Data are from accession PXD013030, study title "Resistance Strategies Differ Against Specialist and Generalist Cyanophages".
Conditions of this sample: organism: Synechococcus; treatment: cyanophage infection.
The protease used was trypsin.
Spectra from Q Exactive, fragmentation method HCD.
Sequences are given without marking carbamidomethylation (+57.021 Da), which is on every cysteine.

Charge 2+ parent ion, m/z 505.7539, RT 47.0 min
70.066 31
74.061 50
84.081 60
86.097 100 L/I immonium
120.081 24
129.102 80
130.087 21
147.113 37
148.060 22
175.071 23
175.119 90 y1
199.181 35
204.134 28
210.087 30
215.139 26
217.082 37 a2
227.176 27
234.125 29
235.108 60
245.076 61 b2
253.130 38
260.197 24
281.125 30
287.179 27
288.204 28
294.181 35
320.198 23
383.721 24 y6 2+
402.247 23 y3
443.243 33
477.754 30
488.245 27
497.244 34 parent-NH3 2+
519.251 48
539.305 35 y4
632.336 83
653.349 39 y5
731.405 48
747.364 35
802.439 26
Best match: DELNHQVR (prob. 99%)
Calculated mass: 1009.4941 Da; Share of listed intensity explained: 28%; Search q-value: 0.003; Precursor neutral mass: 1009.493 Da; Stretches of unproven order: D1-E2, Q6-V7